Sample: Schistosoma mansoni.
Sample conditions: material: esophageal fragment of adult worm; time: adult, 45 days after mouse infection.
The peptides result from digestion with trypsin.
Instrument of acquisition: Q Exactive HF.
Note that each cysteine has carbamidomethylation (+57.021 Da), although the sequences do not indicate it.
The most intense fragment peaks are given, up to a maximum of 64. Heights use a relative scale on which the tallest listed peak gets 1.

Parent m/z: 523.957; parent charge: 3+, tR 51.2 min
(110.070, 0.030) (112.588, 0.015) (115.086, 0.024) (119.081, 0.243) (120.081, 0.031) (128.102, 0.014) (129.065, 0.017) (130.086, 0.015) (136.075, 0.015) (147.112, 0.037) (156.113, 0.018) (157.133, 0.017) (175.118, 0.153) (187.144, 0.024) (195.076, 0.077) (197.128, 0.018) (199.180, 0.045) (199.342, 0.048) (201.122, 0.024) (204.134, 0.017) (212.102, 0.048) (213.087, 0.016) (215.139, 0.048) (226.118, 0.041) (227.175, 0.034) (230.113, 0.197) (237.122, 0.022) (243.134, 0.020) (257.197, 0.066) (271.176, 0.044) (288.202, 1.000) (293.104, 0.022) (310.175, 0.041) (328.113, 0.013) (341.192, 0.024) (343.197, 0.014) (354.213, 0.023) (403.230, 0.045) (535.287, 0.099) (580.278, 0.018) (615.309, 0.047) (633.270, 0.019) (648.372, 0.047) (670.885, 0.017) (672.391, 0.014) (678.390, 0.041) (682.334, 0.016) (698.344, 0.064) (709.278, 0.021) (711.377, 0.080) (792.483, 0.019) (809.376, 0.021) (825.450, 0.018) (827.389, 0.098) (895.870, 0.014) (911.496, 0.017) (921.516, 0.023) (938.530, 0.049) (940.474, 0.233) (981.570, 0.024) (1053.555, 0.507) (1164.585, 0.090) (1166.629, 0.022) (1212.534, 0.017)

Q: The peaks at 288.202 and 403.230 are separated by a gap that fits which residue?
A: The difference is 115.028, which corresponds to aspartate (D), residue mass 115.027.

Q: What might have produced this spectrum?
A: TQLLETLRPDDIR, 0.99

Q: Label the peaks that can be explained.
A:
ion	m/z
y1	175.118
y2	288.202
y3	403.230
y5	615.309
y11^2	670.885
b2	230.113
b3	343.197
y2-17	271.176
b2-18	212.102
b2-17	213.087
b8-17	938.530
PDD internal	328.113
Apparently also in the isolation window: KGPAPLNLEIPQYK/3 at m/z 523.30, with y1 147.112, y2 310.175, b4 354.213, y4 535.287, y5 648.372, b7 678.390